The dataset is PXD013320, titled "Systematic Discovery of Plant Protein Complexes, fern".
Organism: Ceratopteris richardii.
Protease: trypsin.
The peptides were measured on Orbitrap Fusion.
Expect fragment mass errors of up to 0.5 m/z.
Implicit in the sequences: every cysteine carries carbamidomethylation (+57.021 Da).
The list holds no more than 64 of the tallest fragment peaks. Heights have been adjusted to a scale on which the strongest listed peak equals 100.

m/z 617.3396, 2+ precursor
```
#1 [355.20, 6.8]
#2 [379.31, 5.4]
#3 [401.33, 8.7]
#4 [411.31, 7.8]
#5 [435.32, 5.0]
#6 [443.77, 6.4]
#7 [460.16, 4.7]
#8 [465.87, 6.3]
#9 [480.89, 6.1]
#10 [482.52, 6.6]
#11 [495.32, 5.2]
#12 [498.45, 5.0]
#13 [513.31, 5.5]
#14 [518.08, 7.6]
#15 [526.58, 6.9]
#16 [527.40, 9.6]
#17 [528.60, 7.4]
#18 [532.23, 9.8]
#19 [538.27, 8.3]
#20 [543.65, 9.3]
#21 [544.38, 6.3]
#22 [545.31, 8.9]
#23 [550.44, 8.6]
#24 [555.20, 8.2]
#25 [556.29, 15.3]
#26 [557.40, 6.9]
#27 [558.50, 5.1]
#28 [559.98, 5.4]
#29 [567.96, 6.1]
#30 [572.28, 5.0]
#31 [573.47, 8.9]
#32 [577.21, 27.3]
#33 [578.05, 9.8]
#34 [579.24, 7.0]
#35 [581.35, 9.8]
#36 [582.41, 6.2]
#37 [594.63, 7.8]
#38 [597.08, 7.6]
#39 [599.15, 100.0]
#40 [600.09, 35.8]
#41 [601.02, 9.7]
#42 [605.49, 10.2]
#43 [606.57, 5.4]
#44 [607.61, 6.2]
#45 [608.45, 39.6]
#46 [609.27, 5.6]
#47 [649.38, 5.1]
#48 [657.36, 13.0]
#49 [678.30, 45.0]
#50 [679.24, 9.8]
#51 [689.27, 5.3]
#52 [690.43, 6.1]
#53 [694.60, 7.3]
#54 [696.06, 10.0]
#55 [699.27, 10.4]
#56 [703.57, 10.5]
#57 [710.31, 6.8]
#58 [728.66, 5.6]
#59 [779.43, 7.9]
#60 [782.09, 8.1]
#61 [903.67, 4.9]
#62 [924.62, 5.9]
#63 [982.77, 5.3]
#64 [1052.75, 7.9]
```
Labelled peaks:
  577.21 y6
  678.30 y7
  779.43 y8
  556.29 b5
  657.36 b6
  924.62 b9
  1052.75 b11
  538.27 b5-H2O
  608.45 prec-H2O++
  557.40 b5 isotope
  578.05 y6 isotope
  679.24 y7 isotope
Top candidate: ELLVTTPGIGAY (70%)
Precursor neutral mass: 1232.665 Da